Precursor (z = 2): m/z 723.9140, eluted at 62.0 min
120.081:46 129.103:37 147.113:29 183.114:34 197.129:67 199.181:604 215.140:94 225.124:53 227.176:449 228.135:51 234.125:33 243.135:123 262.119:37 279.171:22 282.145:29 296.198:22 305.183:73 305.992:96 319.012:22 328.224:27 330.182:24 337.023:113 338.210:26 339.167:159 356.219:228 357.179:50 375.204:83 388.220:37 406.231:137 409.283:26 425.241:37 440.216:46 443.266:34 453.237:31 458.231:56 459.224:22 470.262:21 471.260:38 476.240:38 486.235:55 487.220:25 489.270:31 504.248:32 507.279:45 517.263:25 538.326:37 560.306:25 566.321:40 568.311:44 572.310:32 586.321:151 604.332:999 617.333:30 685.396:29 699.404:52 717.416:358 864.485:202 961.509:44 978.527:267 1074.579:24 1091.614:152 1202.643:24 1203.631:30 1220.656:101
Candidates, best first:
#1 LLELNFLPTTGTK - 0.99
Formula: C67H111N15O20
Theoretical neutral mass: 1445.8130 Da
Precursor error: +0.3 ppm
Backbone bonds with an ion: 10 of 12
Protein: 26S proteasome non-ATPase regulatory subunit 8 (PSMD8, P48556)
Location: 123-135
Species: Homo sapiens
Precursor neutral mass: 1445.813 Da
Residues the ladder does not order: G11-T12
Fragment matches: 147.11 is y1, 305.18 is y3, 406.23 is y4, 507.28 is y5, 604.33 is y6, 717.42 is y7, 864.49 is y8, 978.53 is y9, 1091.61 is y10, 1220.66 is y11, 227.18 is b2, 356.22 is b3, 129.10 is y1-H2O, 388.22 is y4-H2O, 489.27 is y5-H2O, 586.32 is y6-H2O, 699.40 is y7-H2O, 961.51 is y9-NH3, 1074.58 is y10-NH3, 1202.64 is y11-H2O, 1203.63 is y11-NH3, 338.21 is b3-H2O, 566.32 is b5-NH3, 199.18 is a2, 328.22 is a3, 215.14 is int(LE-CO), 225.12 is int(LE-H2O), 228.14 is int(LN), 234.13 is int(NF-CO), 243.14 is int(LE), 262.12 is int(NF), 339.17 is int(ELN-H2O), 357.18 is int(ELN), 375.20 is int(LNF), 470.26 is int(LELN), 504.25 is int(ELNF), 120.08 is Imm-F

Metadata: Species of origin: Homo sapiens. Dissociation method: HCD.